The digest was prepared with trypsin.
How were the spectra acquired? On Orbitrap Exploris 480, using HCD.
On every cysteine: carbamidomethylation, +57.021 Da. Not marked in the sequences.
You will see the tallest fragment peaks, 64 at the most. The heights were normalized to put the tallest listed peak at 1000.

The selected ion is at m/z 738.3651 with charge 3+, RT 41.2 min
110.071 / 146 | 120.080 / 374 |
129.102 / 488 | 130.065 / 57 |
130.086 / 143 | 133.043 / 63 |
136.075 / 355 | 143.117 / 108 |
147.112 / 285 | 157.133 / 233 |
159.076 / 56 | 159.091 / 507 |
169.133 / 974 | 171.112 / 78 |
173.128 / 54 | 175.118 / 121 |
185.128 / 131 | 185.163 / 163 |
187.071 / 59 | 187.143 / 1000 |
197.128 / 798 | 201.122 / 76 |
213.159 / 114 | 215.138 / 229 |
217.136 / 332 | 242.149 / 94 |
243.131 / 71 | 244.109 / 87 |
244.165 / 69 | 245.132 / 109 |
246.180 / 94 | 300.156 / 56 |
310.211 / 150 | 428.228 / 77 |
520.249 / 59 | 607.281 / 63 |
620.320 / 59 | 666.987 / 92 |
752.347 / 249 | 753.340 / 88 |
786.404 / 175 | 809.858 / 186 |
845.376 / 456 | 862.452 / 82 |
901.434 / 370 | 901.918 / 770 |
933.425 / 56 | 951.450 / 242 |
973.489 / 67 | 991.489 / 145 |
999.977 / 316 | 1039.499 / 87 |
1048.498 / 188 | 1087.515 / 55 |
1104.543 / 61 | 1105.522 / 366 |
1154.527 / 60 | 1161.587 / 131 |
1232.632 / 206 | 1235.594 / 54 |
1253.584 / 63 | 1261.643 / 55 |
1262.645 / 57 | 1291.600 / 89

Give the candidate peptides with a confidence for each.
TIPVIADSYVDREFGSGCVK [99%]

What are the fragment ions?
y1+ (147.112), y2+ (246.180), y6+ (607.281), y9+ (1039.499), y9++ (520.249), y10+ (1154.527), y11+ (1253.584), y13++ (752.347), y14++ (809.858), y15++ (845.376), y16++ (901.918), y17++ (951.450), y18++ (999.977), y18+++ (666.987), b2+ (215.138), y1-H2O+ (129.102), y1-NH3+ (130.086), b2-H2O+ (197.128), a2+ (187.143), internal IA-CO (157.133), internal AD-CO (159.076), internal IA (185.128), internal VI-CO (185.163), internal AD (187.071), internal VI (213.159), internal IAD (300.156), internal IPV (310.211), immonium F (120.080), immonium C(cam) (133.043), immonium Y (136.075)